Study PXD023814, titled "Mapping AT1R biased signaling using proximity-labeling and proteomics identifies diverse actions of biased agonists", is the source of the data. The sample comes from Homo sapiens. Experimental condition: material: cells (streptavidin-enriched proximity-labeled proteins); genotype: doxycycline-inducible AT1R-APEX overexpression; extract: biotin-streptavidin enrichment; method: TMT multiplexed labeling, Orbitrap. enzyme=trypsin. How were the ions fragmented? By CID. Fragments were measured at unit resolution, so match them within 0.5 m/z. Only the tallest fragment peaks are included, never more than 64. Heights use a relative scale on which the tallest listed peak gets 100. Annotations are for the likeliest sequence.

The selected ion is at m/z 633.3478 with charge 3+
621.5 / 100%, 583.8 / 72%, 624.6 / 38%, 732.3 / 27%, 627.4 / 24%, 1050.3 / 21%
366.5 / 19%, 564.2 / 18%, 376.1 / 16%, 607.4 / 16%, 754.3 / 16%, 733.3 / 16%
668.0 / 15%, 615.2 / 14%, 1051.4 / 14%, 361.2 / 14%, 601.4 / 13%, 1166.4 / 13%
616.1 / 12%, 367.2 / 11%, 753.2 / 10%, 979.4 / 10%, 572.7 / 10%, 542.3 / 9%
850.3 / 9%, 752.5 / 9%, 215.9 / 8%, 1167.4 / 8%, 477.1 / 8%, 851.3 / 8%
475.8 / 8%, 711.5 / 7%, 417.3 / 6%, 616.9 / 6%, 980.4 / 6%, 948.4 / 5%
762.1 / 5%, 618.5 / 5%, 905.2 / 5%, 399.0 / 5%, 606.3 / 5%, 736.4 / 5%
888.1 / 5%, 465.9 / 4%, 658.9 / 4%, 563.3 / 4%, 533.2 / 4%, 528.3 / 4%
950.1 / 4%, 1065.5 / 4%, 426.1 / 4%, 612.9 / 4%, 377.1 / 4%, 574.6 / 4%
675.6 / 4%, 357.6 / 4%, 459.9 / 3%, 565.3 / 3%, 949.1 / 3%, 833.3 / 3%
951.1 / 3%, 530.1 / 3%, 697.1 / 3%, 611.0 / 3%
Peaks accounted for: 583.8 = b9²⁺; 732.3 = y5; 627.4 = prec-H2O³⁺; 366.5 = y5²⁺; 564.2 = y3; 376.1 = y1; 754.3 = b5; 733.3 = y5 isotope; 668.0 = b11²⁺; 1166.4 = b9; 572.7 = y9²⁺; 542.3 = b3; 1167.4 = b9 isotope; 477.1 = y2; 475.8 = b7²⁺; 948.4 = y7; 736.4 = b5-H2O; 658.9 = b11-H2O²⁺; 533.2 = b8²⁺; 1065.5 = b8; 377.1 = y1 isotope; 565.3 = y3 isotope
Candidate sequences:
#1 (tmt)-SPQPDPVDTPASTK(tmt) [almost certain]
PTMs: a TMT 6/10/11-plex tag on the N-terminus and a TMT 6/10/11-plex tag on K14
Elemental formula: C77[13C]8H138N18[15N]2O28
Intensity explained: 42%
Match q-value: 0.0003
From protein: Proliferation marker protein Ki-67 (MKI67, P46013)
Position in protein: 2344-2357
Residues the ladder does not order: S1-Q3, P4-D5, P6-V7, P10-A11